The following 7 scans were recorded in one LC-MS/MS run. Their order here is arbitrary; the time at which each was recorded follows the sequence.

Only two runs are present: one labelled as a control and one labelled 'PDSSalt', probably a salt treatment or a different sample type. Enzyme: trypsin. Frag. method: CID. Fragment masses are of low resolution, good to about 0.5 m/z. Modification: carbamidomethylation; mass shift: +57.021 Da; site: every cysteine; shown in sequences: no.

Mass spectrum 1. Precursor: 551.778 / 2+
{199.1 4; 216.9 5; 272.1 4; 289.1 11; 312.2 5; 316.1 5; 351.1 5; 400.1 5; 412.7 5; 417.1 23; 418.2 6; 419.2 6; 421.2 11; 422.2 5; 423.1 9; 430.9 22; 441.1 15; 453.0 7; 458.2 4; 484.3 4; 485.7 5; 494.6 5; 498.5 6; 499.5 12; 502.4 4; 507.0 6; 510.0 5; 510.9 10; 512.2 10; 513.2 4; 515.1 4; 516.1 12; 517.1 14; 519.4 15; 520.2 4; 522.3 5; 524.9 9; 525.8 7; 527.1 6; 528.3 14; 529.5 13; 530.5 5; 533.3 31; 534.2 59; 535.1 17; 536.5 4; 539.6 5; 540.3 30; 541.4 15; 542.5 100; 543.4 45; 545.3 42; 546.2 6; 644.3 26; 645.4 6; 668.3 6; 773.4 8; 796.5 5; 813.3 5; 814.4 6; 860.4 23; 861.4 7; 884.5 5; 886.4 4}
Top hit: ELSEVQQNR (near certain)
Peak annotations: prec-H2O++ 542.5, y4 545.3, b5-H2O 540.3, y5 644.3, y3 417.1, y7 860.4, y7++ 430.9, b4-H2O 441.1, y2 289.1, y6 773.4, y7 M+1 861.4, y5 M+1 645.4, b7 814.4, b6-H2O 668.3, y3 M+1 418.2, y4 M+1 546.2, b3-H2O 312.2, y2-NH3 272.1
tR = 19.8 min

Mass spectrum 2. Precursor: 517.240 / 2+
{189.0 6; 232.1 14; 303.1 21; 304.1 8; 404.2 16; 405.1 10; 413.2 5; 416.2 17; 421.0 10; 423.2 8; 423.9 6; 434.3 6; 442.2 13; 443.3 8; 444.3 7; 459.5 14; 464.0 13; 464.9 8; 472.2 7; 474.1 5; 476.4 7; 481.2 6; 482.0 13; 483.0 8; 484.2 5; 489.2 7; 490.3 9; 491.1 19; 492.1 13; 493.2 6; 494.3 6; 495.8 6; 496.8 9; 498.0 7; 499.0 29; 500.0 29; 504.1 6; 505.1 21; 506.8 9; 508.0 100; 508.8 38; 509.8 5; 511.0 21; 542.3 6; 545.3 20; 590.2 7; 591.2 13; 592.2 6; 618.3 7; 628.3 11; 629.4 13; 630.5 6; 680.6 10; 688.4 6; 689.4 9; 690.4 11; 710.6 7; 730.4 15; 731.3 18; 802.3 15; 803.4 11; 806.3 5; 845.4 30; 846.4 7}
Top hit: GMDGQELAGR (near certain)
Peak annotations: prec-H2O++ 508.0, y8 845.4, y3 303.1, y5 545.3, b7 731.3, y4 416.2, y7 730.4, b8 802.3, y2 232.1, y8++ 423.2, b3 304.1, a6 590.2, b5 489.2, b6 618.3, y8 M+1 846.4, b5-NH3 472.2, b2 189.0
tR = 26.9 min

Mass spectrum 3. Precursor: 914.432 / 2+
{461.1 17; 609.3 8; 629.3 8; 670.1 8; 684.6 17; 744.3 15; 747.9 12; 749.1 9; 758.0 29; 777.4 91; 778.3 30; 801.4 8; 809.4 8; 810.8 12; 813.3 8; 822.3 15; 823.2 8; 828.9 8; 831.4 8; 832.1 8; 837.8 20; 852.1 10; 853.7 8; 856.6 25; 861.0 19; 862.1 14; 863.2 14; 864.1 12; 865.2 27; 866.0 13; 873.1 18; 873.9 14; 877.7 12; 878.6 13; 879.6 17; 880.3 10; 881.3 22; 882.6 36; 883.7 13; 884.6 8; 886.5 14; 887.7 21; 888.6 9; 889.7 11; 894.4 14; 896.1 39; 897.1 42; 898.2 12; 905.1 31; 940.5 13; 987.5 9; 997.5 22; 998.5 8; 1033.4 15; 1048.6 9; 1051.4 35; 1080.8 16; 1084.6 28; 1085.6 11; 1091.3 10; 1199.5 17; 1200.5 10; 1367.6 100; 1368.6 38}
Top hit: LAEM(ox)PADSGYPAYLASR (near certain)
Peak annotations: y13 1367.6, y7 777.4, y13 M+1 1368.6, b10 1051.4, prec-H2O++ 905.1, y7 M+1 778.3, y14++ 758.0, y10 1084.6, y9 997.5, b4 461.1, y11 1199.5, b7 744.3, y15++ 822.3, b10-H2O 1033.4, y8 940.5, y10 M+1 1085.6, y11 M+1 1200.5, b8 831.4, y5 609.3, b8-H2O 813.3, b6 629.3, y9 M+1 998.5
tR = 57.8 min

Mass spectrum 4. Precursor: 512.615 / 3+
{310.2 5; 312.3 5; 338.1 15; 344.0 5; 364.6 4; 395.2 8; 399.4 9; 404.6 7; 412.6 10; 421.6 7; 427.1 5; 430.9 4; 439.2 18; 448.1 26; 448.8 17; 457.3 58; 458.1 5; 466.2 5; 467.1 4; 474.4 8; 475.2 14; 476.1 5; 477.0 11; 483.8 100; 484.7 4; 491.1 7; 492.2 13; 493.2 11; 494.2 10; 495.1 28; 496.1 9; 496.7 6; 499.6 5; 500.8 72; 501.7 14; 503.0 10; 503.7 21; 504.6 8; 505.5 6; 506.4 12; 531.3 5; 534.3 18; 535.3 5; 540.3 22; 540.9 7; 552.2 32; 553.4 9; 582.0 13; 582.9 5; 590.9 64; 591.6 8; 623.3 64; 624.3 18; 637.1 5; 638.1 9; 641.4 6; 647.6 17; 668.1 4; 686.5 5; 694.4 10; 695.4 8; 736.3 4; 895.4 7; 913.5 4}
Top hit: EIITIASNALDTFK (near certain)
Peak annotations: y9++ 483.8, y11++ 590.9, y5 623.3, b4 or b9++ 457.3, b5-H2O 552.2, y8++ or b9-H2O++ 448.1, y10++ 540.3, b4-H2O or y8-H2O++ 439.2, y5 M+1 624.3, y12++ 647.6, b3-H2O 338.1, y4-H2O 492.2, y11-H2O++ 582.0, y6 694.4, b5-H2O M+1 553.4, y3 395.2, y8 895.4, b6 641.4, b9 913.5
tR = 72.5 min

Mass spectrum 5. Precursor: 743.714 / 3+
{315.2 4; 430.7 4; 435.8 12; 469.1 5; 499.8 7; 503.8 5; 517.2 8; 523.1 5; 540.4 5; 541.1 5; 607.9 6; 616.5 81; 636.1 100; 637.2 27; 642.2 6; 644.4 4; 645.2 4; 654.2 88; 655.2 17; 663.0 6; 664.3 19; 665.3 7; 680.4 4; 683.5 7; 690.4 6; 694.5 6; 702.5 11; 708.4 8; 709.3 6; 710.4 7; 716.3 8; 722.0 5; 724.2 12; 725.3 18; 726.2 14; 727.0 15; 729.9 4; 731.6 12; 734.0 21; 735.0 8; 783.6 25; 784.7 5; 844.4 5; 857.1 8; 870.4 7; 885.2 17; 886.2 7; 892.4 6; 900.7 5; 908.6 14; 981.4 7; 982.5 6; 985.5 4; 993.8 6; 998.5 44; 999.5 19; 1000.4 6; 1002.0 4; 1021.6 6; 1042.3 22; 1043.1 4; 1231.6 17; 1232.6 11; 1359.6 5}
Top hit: NEAVDLENIPIEEVFEQLK (near certain)
Peak annotations: y10++ 616.5, b9 998.5, b14++ 783.6, b18++ 1042.3, b13++ 734.0, b9 M+1 999.5, y5 664.3, b13-H2O++ or b13-NH3++ 725.3, b8 885.2, y10 1231.6, y15++ 908.6, y10 M+1 1232.6, y4 517.2, b9-NH3 981.4, b8 M+1 886.2, y5 M+1 665.3, b9++ 499.8, b6 642.2, y8 1021.6, y7 892.4, y12++ 729.9, b3 315.2
tR = 92.3 min

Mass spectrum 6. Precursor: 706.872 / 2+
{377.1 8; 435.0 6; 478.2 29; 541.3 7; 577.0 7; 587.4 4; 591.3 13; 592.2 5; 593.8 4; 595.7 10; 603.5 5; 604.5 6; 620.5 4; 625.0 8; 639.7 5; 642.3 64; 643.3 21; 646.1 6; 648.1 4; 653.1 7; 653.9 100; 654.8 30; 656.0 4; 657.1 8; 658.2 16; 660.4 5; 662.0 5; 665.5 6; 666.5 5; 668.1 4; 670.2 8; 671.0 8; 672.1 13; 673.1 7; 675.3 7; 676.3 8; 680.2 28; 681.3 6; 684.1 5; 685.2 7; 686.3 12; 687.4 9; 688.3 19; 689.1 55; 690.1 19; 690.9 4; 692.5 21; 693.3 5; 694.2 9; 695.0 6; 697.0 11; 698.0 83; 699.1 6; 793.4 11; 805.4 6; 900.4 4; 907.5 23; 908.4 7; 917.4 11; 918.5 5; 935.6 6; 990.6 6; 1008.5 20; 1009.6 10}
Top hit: FGSLTNTTITTTR (near certain)
Peak annotations: prec-H2O++ 698.0, y4 478.2, y8 907.5, y6 692.5, y9 1008.5, y5 591.3, b9-H2O 917.4, y7 793.4, y9 M+1 1009.6, y3 377.1, y6-NH3 675.3, y8 M+1 908.4, b9 935.6, b8-NH3 805.4, y9-H2O 990.6, y5 M+1 592.2
tR = 43.6 min

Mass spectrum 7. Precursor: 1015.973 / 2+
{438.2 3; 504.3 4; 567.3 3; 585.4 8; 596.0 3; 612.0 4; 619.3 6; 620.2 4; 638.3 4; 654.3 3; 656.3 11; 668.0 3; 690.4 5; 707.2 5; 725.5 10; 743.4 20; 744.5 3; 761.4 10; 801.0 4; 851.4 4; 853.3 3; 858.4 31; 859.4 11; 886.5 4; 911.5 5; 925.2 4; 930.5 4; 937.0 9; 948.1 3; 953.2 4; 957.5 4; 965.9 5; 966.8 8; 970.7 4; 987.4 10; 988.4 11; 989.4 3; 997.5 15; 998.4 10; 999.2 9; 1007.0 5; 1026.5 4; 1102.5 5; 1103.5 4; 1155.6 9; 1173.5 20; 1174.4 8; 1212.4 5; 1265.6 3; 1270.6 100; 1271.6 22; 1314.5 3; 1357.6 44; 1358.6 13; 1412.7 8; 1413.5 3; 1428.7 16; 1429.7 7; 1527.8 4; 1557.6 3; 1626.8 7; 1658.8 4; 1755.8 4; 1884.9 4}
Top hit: SATITEASPADEPAADVEEK (near certain)
Peak annotations: y12 1270.6, y13 1357.6, y8 or b9 858.4, y12 M+1 1271.6, y11 or b12 1173.5, b8-H2O or y7-H2O 743.4, y14 1428.7, y13 M+1 1358.6, b7-H2O 656.3, y9 987.4, y7 or b8 761.4, y18++ 937.0, b12-H2O or y11-H2O 1155.6, b15 1412.7, b6-H2O 585.4, y14 M+1 1429.7, b17 1626.8, y5 619.3, y10 1102.5, y6 690.4, prec-H2O++ 1007.0, b10-H2O 911.5, y10 M+1 1103.5, y17++ 886.5, b16 1527.8, y4 504.3, b18 1755.8, y16 1658.8, b19 1884.9, b11-H2O 1026.5, b15 M+1 1413.5, y15 1557.6
tR = 41.5 min